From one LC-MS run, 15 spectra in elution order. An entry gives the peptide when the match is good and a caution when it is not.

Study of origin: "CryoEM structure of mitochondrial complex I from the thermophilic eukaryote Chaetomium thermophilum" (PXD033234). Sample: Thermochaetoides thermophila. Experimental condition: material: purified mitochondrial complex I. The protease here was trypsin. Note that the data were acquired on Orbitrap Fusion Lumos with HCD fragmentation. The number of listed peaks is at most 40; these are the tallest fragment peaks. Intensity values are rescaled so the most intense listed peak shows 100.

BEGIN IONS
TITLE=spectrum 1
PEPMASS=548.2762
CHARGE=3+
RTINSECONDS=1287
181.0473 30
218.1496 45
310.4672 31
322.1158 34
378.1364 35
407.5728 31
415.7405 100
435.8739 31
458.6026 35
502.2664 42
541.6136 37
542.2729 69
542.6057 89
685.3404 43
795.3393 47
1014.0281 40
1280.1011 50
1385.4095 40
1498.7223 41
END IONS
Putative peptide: QQQQQGDVRVEEAK
Confidence: tentative, 60%
Assigned peaks: 218.1496 is y2; 415.7405 is y7++; 685.3404 is y12-NH3++; 795.3393 is b7-H2O; 542.2729 is prec-H2O+++; 542.6057 is prec-NH3+++

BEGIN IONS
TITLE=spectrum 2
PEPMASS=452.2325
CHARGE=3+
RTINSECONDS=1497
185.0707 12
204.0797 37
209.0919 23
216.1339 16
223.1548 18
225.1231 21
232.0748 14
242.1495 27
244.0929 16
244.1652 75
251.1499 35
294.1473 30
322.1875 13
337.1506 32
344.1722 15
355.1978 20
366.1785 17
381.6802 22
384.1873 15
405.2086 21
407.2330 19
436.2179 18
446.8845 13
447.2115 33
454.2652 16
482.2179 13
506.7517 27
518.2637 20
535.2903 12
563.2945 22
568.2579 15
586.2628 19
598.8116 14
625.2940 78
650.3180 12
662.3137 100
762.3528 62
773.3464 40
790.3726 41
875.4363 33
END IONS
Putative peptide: no confident match

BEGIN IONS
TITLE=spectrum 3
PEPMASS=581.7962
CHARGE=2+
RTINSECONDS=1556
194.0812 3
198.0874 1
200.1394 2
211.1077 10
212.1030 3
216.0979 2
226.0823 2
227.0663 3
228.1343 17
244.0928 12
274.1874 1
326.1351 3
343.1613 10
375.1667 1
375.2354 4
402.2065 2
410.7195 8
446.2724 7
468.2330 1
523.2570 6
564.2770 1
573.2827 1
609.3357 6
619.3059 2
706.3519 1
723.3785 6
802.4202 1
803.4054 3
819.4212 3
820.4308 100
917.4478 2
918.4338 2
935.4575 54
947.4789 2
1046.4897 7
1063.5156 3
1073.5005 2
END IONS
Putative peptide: none found

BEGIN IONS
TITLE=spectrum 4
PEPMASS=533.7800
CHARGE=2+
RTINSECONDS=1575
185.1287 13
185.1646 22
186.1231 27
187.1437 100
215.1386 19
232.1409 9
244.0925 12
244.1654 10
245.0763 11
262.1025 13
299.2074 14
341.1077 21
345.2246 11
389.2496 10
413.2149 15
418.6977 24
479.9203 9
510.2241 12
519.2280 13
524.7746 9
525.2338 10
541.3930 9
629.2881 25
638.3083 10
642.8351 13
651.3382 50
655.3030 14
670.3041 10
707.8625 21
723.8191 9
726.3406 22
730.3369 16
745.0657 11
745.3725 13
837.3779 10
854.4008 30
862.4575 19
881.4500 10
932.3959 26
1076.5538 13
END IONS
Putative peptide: VLQAYDTTR
Confidence: good, 85%
Modifications: none
Precursor error: -0.0 ppm
Share of listed intensity explained: 18%
Protein's organism: Chaetomium thermophilum
Assigned peaks: 655.3030 is y5; 726.3406 is y6; 854.4008 is y7; 837.3779 is y7-NH3; 418.6977 is y7-H2O++; 185.1646 is a2; 524.7746 is prec-H2O++
Further peaks fit a co-eluting peptide: GKLPQDVTKDEITR/3 at m/z 533.96, with 186.1231 is b2; 299.2074 is b3; 389.2496 is y3; 862.4575 is y7; 1076.5538 is y9

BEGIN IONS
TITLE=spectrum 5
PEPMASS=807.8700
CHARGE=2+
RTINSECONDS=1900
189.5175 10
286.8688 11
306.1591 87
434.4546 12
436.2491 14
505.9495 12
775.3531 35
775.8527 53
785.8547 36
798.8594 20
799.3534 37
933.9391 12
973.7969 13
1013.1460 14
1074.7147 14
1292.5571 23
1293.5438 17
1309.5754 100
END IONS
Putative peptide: no confident match

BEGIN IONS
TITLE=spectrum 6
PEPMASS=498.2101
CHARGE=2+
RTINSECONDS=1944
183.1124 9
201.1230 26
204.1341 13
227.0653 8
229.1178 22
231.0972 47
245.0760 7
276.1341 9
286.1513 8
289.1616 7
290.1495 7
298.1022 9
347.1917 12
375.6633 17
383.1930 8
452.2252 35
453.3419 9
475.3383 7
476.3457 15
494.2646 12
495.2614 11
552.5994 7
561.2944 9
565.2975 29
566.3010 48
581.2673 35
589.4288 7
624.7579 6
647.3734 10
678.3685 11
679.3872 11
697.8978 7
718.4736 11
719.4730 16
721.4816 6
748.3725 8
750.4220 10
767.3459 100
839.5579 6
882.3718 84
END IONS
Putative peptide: not identified

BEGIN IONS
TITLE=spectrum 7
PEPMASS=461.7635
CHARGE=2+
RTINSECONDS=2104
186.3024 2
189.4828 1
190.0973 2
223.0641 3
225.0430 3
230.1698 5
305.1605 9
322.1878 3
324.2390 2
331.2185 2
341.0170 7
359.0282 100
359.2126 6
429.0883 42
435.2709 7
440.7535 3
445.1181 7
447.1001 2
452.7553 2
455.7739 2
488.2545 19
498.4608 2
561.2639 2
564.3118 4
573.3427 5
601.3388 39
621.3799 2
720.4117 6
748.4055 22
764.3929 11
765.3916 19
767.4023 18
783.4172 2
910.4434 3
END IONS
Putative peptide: unknown

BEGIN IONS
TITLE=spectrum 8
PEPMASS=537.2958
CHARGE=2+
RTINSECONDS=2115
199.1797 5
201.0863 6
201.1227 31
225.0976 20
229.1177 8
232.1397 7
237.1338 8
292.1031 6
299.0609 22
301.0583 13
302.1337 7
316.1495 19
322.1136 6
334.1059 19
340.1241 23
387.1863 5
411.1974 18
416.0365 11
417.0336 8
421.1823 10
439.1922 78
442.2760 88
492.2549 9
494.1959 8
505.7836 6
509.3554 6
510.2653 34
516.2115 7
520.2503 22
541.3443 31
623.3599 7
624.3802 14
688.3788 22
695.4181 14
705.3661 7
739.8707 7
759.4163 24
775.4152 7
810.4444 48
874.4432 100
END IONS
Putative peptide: no confident match
Several fragments fit a peptide of similar m/z: SIDAM[Oxidation]VPIGR/2 at m/z 537.78, with 201.1227 is b2; 232.1397 is y2; 316.1495 is b3; 387.1863 is b4; 442.2760 is y4; 541.3443 is y5; 688.3788 is y6; 759.4163 is y7; 874.4432 is y8

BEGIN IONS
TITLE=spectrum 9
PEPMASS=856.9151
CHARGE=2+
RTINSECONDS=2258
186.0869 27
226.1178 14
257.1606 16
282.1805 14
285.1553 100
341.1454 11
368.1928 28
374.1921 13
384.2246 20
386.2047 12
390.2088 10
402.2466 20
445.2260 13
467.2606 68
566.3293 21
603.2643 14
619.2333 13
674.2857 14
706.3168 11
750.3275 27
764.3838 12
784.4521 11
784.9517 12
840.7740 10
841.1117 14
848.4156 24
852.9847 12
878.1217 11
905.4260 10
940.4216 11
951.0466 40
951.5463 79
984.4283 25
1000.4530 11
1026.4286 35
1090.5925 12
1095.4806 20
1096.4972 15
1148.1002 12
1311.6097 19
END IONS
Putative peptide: no confident match

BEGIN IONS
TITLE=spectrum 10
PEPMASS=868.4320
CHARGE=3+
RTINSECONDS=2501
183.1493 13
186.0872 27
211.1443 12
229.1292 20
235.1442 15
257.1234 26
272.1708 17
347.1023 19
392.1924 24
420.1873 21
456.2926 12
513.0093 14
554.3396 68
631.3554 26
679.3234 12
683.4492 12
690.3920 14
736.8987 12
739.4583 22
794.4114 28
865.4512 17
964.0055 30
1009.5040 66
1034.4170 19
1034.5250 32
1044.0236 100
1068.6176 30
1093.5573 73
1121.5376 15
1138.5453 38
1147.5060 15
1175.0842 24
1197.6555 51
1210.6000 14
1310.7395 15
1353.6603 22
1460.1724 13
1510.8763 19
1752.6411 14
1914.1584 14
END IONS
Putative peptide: SRLVFSAGTDFGNLEGSAYTNAVAR
Confidence: good, 90%
Modifications: none
Precursor error: -1.3 ppm
Share of listed intensity explained: 24%
Protein's organism: Chaetomium thermophilum
Assigned peaks: 631.3554 is y6; 794.4114 is y7; 865.4512 is y8; 1009.5040 is y10; 1138.5453 is y11; 456.2926 is b4; 690.3920 is b6; 1034.5250 is b10; 229.1292 is y2-NH3

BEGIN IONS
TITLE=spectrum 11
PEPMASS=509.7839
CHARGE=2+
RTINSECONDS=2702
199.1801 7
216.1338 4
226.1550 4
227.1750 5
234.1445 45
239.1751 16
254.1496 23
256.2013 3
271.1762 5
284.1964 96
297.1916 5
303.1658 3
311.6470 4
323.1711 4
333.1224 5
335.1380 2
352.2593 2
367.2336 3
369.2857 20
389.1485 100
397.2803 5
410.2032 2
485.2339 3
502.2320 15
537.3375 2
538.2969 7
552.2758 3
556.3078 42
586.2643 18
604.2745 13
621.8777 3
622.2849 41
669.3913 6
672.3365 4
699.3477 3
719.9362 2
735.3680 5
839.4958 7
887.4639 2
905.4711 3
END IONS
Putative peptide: none found

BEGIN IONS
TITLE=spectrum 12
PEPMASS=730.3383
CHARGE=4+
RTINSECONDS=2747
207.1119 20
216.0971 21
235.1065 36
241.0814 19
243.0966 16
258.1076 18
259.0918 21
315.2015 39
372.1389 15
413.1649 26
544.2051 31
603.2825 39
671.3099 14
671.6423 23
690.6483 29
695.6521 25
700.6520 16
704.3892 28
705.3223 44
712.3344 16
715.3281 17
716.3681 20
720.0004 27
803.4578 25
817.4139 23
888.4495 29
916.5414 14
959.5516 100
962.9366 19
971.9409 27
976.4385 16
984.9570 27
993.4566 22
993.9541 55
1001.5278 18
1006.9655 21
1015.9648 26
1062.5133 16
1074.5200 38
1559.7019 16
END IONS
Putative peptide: YALVYFGFTHC[Carbamidomethyl]PDIC[Carbamidomethyl]PDELDKMAR
Confidence: tentative, 55%
Assigned peaks: 1074.5200 is y9; 1559.7019 is y13; 235.1065 is b2; 1062.5133 is b9; 603.2825 is y5-NH3; 716.3681 is y6-NH3; 671.3099 is b11-H2O++; 207.1119 is a2

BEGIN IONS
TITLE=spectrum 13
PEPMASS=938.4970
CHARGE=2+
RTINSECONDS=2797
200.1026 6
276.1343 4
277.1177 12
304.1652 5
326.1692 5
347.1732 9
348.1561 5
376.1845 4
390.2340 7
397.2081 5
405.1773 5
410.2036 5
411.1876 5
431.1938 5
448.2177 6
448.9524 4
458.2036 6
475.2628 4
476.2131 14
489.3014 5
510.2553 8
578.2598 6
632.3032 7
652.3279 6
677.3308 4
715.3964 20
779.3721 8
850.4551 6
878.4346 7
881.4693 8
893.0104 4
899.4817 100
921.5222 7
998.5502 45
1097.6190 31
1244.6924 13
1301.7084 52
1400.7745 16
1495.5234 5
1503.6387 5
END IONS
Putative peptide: unidentified

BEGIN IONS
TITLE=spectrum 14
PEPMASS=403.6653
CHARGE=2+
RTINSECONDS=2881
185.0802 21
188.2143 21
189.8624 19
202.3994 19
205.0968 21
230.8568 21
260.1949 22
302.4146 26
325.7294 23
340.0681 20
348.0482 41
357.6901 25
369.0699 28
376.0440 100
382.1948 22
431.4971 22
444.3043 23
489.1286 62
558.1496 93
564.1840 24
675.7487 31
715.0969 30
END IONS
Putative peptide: unidentified

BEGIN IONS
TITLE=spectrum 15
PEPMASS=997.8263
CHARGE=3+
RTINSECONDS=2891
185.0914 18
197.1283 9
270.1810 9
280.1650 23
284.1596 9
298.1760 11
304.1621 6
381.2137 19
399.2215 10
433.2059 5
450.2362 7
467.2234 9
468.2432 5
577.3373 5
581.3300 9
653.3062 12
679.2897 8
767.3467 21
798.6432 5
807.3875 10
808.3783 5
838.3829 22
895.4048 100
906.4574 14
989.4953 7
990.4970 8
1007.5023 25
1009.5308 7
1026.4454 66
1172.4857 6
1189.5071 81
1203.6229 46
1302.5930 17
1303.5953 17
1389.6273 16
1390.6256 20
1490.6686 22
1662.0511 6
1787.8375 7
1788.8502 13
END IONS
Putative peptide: none found
Several fragments fit a peptide of similar m/z: VKTYADEVTPVPSITSLYMGANWYER/3 at m/z 997.49, with 304.1621 is y2; 467.2234 is y3; 653.3062 is y4; 767.3467 is y5; 807.3875 is b7; 838.3829 is y6; 895.4048 is y7; 906.4574 is b8; 1007.5023 is b9; 1026.4454 is y8; 1189.5071 is y9; 1203.6229 is b11; 1302.5930 is y10; 1389.6273 is y11; 1490.6686 is y12; 1787.8375 is y15